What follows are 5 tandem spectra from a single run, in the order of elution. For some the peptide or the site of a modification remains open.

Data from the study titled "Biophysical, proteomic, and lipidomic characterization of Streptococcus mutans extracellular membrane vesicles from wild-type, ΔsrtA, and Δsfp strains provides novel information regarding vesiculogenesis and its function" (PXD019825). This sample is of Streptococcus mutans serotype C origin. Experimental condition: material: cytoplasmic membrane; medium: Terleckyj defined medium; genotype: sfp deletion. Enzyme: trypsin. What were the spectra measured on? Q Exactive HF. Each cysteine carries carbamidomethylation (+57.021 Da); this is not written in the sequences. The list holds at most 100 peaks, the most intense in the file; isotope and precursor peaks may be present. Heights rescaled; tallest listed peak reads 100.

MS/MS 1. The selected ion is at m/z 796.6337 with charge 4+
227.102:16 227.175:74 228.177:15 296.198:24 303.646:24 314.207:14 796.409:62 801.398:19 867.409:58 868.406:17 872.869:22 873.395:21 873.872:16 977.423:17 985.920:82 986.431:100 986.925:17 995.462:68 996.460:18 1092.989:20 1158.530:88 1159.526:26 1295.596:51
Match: no reliable match

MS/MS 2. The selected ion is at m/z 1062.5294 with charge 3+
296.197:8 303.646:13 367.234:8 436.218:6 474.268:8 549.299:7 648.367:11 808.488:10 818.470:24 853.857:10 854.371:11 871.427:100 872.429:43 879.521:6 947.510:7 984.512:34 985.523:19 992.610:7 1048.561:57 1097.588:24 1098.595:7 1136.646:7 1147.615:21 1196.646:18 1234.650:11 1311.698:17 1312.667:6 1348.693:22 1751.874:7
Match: unassigned
Several fragments fit a peptide of similar m/z: IKVGEPAIAIGSPLGSDYANSVTEGIVSSLSR (3+), giving y5+ 549.299, y6+ 648.367, b8+ 808.488, y8+ 818.470, y9+ 947.510, b10+ 992.610, y10+ 1048.561

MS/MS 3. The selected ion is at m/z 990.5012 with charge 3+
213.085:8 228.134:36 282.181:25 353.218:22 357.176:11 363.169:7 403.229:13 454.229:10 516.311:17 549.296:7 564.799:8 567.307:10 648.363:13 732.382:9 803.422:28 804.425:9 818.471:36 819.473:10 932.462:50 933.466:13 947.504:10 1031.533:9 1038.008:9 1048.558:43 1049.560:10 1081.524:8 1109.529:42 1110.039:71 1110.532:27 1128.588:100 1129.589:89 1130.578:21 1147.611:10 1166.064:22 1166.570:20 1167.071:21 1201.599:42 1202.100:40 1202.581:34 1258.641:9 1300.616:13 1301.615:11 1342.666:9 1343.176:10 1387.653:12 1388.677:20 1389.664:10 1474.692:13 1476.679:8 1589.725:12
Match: no confident match
Several fragments fit a peptide of similar m/z: NIEAEFSQFVTLNSSGDPVEASEILDR (3+), giving b2+ 228.134, b3+ 357.176, y3+ 403.229, y4+ 516.311, y7+ 803.422, y8+ 932.462, y9+ 1031.533, y10+ 1128.588

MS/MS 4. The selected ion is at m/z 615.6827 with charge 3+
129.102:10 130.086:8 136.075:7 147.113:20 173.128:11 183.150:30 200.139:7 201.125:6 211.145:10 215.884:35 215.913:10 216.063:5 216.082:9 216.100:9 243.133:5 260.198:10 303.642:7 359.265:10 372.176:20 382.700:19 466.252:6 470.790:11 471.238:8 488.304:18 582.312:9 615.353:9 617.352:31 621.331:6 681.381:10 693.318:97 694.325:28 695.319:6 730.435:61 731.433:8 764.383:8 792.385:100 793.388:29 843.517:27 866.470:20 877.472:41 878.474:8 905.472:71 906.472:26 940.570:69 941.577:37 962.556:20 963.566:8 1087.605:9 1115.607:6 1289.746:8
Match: unidentified

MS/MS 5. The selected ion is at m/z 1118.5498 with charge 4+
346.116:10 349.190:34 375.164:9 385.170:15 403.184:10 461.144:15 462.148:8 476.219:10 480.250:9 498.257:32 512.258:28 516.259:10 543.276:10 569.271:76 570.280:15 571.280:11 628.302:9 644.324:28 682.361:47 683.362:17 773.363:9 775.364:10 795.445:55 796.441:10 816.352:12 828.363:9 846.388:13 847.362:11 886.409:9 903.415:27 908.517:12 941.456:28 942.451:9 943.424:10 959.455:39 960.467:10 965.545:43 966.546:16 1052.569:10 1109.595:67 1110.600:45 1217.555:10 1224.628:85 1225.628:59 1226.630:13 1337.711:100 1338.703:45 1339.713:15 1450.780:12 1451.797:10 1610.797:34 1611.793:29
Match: unidentified